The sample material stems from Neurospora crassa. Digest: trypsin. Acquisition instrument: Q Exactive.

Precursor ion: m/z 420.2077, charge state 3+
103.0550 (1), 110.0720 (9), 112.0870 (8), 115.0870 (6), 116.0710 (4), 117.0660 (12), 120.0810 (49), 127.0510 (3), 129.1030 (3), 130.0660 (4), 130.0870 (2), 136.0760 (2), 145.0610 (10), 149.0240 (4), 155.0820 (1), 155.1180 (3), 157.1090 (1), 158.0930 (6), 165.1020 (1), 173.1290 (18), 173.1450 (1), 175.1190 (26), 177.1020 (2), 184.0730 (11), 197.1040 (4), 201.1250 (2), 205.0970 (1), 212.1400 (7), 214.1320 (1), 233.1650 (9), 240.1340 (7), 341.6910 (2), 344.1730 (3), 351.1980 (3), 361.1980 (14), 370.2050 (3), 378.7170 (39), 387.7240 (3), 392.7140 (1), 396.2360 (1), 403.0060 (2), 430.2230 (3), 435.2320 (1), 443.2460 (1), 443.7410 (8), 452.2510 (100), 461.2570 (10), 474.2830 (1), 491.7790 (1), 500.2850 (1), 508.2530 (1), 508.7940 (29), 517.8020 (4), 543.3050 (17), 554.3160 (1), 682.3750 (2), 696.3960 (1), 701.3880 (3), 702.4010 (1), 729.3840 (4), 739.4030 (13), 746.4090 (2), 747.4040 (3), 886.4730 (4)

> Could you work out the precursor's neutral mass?
It is 1257.601 Da, since (m/z − 1.00728) × 3 gives that value.

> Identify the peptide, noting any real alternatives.
GSLFGRLS[Phospho]WR (confidence 0.99)

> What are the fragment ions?
ion	m/z
y1	175.12
y2	361.20
b2	145.06
y1-18	157.11
y1-17	158.09
y2-17	344.17
y3-98	430.22
y4-98	543.31
y6-98(2+)	378.72
y7-98(2+)	452.25
y8-98(2+)	508.79
b2-18	127.05
b3-18	240.13
a2	117.07
internal-SL-28	173.13
internal-FG-28	177.10
internal-SL	201.13
internal-FG	205.10
internal-GR	214.13
internal-LFGR	474.28
immonium R-17	112.09
immonium F	120.08

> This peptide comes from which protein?
Plasma membrane iron permease (NCU03497, Q1K4N9), residues 409 to 418.

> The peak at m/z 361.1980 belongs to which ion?
m/z: 361.1980 | Ion: y2 | Description: the last 2 residues (WR), charge 1+

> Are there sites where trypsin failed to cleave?
Number missed: 1, directly after R6.